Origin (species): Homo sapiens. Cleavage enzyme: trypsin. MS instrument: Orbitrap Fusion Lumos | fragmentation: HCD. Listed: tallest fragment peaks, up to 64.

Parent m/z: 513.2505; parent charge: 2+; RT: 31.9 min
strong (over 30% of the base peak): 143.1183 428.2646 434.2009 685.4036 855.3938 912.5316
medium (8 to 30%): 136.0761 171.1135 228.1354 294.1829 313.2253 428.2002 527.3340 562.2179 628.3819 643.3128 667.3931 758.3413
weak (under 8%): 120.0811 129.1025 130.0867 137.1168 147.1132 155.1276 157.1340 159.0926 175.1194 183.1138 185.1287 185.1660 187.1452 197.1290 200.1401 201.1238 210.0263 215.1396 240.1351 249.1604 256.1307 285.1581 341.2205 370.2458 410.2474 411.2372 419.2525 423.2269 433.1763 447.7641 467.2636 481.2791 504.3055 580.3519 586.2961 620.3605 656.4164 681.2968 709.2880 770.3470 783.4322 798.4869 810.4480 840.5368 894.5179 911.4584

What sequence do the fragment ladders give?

The uncharged mass of the precursor at m/z 513.2505 (2+) is 1024.486 Da.

In the y series, reading runs from the C-terminus and begins at water plus a proton (19.018):
y1 147.1132: +128.0954 = K
y2 294.1829: +147.0697 = F
y3 423.2269: +129.0440 = E
y4 586.2961: +163.0692 = Y
y5 643.3128: +57.0167 = G
y6 758.3413: +115.0285 = D
y7 855.3938: +97.0525 = P
End of the y ladder to MH+: 170.10 = L/I with the terminal +57.02

Result: (cam)-LPDGYEFK, 1024.487 Da (calculated). The masses do not tell L from I, so that choice is not read from the ladders.

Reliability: highly likely, 90%
Peak assignments: y1 147.1132, y2 294.1829, y3 423.2269, y4 586.2961, y5 643.3128, y6 758.3413, y7 855.3938, y7^2+ 428.2002, b1 171.1135, y1-H2O 129.1025, y1-NH3 130.0867, a1 143.1183, int(PDGY) 433.1763, int(PDGYE) 562.2179, int(PDGYEF) 709.2880, F immonium 120.0811, Y immonium 136.0761